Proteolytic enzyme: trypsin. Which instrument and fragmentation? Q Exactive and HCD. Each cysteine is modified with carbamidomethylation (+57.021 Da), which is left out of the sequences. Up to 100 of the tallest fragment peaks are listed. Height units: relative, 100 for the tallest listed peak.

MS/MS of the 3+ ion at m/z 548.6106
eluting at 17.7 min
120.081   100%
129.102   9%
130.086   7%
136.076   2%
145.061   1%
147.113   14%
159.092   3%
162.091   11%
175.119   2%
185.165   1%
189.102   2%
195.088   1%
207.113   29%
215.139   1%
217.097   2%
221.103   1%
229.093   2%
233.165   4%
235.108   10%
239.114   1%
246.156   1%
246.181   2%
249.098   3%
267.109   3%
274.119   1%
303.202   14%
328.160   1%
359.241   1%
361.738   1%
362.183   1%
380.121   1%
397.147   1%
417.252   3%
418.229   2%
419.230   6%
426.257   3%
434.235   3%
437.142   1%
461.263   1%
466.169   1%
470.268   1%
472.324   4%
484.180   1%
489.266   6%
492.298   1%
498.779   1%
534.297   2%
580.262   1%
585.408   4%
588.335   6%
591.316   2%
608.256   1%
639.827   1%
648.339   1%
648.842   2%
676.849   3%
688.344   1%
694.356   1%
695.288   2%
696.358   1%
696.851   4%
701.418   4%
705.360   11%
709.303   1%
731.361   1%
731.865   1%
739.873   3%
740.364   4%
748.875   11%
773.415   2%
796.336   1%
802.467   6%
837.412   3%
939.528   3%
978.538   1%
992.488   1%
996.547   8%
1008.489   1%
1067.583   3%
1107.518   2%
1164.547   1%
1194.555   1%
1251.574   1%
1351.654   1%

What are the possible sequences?
FSGGNNAGHTIVAN[+0.9840]GVK
P(correct): 99%

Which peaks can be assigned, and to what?
Imm-F at 120.08 | y(1)-H2O at 129.10 | y(1)-NH3 at 130.09 | internal SG at 145.06 | y(1) at 147.11 | internal GH at 195.09 | a(2) at 207.11 | internal TI at 215.14 | b(2)-H2O at 217.10 | internal HT-H2O at 221.10 | internal NN at 229.09 | b(2) at 235.11 | internal HT at 239.11 | y(2) at 246.18 | b(3)-H2O at 274.12 | y(3) at 303.20 | y(4) at 418.23 | y(9)-H2O++ at 461.26 | y(9)++ at 470.27 | y(5) at 489.27 | y(10)++ at 498.78 | y(11)++ at 534.30 | y(6) at 588.34 | y(12)++ at 591.32 | y(13)-NH3++ at 639.83 | y(13)++ at 648.34 | y(13)++ 13C at 648.84 | y(14)++ at 676.85 | y(15)-H2O++ at 696.36 | y(15)-NH3++ at 696.85 | y(7) at 701.42 | y(15)++ at 705.36 | y(16)-H2O++ at 739.87 | y(16)++ at 748.88 | y(8) at 802.47 | y(9) at 939.53 | y(10)-H2O at 978.54 | y(10) at 996.55 | y(11) at 1067.58

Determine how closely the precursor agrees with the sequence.
Error +2.2 ppm vs. calculated m/z 548.6094.

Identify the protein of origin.
Adenylosuccinate synthetase (purA, A3DK09, Acetivibrio thermocellus), residues 33 to 49.

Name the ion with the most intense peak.
The annotation at m/z 120.081 is Imm-F, which stands for the immonium ion of phenylalanine.

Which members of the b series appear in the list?
b2.